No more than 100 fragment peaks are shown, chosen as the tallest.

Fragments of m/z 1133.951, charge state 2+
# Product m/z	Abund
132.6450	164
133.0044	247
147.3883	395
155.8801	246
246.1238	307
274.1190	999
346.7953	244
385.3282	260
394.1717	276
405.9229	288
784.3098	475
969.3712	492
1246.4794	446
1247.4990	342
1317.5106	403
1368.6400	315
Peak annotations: {"y3": 394.17, "y6": 784.31, "y8": 969.37, "y10": 1246.48, "y11": 1317.51, "b2": 274.12, "a2": 246.12}
Rank 1: SWMSANSWANYGQEC(+57.02)TSC(+57.02)K [0.90]
PTMs: carbamidomethylation on C15 and carbamidomethylation on C18 | Elemental formula: C94H135N27O33S3 | Calculated monoisotopic mass: 2265.8878 Da | Matched intensity: 58% | Protein match: Zinc finger CCHC domain-containing protein 24-like (LOC113497484, A0A7E5VWZ5) | Location: 23-41 | Organism: Trichoplusia ni

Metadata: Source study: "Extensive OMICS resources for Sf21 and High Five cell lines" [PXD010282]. Species listed for the study: Spodoptera frugiperda and Trichoplusia ni. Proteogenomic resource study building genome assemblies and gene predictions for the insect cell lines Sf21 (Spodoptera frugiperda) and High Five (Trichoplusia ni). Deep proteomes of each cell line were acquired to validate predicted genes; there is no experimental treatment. The sample: strain: High Five; material: cells; extract: tryptic peptides, high pH reversed-phase prefractionated; method: MaxQuant Andromeda peak list, HCD FTMS. Proteolysis was carried out with trypsin. Where isotope peaks gave a fragment's charge, it was converted to its singly charged m/z.